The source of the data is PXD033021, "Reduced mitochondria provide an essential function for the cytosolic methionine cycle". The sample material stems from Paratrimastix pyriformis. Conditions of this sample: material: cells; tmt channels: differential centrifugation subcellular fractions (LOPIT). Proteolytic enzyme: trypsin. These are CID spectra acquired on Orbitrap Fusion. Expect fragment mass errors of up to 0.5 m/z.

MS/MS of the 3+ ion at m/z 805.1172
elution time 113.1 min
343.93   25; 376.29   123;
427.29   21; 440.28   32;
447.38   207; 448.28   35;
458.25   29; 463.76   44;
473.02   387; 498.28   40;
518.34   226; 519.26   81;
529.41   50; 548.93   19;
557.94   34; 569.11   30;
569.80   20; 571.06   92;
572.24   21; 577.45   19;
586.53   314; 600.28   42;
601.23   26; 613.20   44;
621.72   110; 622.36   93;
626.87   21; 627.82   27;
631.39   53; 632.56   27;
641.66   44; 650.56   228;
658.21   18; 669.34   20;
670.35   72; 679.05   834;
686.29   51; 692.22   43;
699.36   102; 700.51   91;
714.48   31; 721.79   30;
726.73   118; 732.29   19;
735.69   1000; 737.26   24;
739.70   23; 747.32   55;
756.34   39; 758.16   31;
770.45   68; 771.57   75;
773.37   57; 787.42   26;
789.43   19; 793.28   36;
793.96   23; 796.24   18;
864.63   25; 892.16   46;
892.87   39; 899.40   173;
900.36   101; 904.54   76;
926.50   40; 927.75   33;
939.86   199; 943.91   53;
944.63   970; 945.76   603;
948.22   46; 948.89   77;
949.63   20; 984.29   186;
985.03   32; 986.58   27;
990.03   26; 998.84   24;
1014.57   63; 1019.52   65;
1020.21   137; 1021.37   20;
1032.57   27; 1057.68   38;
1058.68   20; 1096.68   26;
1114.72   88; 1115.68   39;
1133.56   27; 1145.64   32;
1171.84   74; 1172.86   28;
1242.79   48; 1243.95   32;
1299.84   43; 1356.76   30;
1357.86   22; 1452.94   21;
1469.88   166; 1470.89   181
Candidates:
#1 (tmt)-QLEVAESQGAGGLPDTLAAK(tmt), probability 0.98
Modifications: a TMT 6/10/11-plex tag on the N-terminus and a TMT 6/10/11-plex tag on K20; Chemical formula: C99[13C]8H179N25[15N]2O35; Calculated mass: 2412.3266 Da; Precursor error: +1.3 ppm; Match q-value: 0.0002; Observed mass: 2412.330 Da; Order taken from the database: Q1-V4, Q8-A10, P14-T16
Assigned peaks: y1 +K(tmt) = 376.29 | y2 +A = 447.38 | y3 +A = 518.34 | y4 +L = 631.39 | y7 +PDT = 944.63 | y7²⁺ = 473.02 | y8 +L = 1057.68 | y9 +G = 1114.72 | y10²⁺ +G = 586.53 | y14²⁺ = 758.16 | b4 = 699.36 | b5 +A = 770.45 | b7 +ES = 986.58 | b12 = 1356.76 | b12²⁺ = 679.05 | b13 +L = 1469.88 | b13²⁺ = 735.69 | b18²⁺ = 984.29 | b13-H2O²⁺ = 726.73 | y11²⁺ or b10²⁺ = 621.72 | y12²⁺ or b11²⁺ = 650.56 | y2 iso1 = 448.28 | y3 iso1 = 519.26 | y4 iso1 = 632.56 | y7 iso1 = 945.76 | y8 iso1 = 1058.68 | y9 iso1 = 1115.68 | b12 iso1 = 1357.86 | b13 iso1 = 1470.89